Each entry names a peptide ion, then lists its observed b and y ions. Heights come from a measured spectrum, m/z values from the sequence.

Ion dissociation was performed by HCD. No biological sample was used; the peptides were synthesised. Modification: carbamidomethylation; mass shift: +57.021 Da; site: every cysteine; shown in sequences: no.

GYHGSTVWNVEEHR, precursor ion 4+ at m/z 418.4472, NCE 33
175.119	71	y1
221.114	3	y3++
285.635	4	y4++
312.178	64	y2
335.169	11	y5++
358.151	28	b3
392.191	12	y6++
415.172	18	b4
441.220	41	y3
485.230	8	y7++
502.204	11	b5
570.263	100	y4
603.252	39	b6
669.331	56	y5
702.321	9	b7
783.374	54	y6

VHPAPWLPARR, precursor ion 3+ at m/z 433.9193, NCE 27
175.119	4	y1
237.135	25	b2
250.159	1	y4++
401.224	4	b7++
402.257	1	y3
405.224	1	b4
448.267	18	y7++
483.785	4	y8++
499.310	6	y4
532.312	100	y9++
612.394	1	y5
688.357	1	b6
798.473	1	y6
895.526	1	y7

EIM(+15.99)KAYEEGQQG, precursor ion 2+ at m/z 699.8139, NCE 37
204.098	100	y2
243.134	17	b2
332.156	3	y3
389.178	22	y4
390.169	24	b3
518.264	4	b4
589.301	27	b5
752.365	13	b6
881.407	10	b7
1010.450	3	b8
1067.471	4	b9
1195.530	3	b10

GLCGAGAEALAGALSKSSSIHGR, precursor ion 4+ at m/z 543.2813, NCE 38
171.113	22	b2
175.119	15	y1
185.103	3	y3++
232.140	20	y2
285.161	3	y5++
331.143	13	b3
357.868	3	y10+++
369.199	26	y3
381.547	2	y11+++
388.165	2	b4
400.555	4	y12+++
424.234	11	y13+++
436.241	12	y8++
459.202	3	b5
479.757	30	y9++
482.283	9	y4
516.224	3	b6
536.299	24	y10++
571.817	12	y11++
587.261	4	b7
600.328	72	y12++
635.847	100	y13++
656.347	26	y6
692.389	33	y14++
716.303	7	b8
727.907	30	y15++
743.379	79	y7
787.340	8	b9
792.429	22	y16++
827.947	6	y17++
856.458	14	y18++
871.474	27	y8
891.977	3	y19++
958.506	53	y9
1071.591	15	y10
1142.628	4	y11
1199.649	15	y12
1270.686	9	y13

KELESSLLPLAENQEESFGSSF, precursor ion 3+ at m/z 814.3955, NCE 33
166.086	100	y1
253.118	59	y2
258.145	8	b2
371.229	12	b3
450.755	5	b8++
499.282	11	b9++
500.271	4	b4
544.240	4	y5
587.304	6	b5
674.336	14	b6
787.420	48	b7
900.504	79	b8
1110.641	7	b10
1181.678	5	b11

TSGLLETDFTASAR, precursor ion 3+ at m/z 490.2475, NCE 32
175.119	34	y1
189.087	74	b2
246.108	57	b3
246.156	14	y2
333.188	90	y3
359.193	49	b4
384.188	10	y7++
404.225	100	y4
505.273	97	y5
612.317	8	y11++
652.341	43	y6
684.344	11	y13++
767.368	23	y7
868.416	14	y8
997.458	14	y9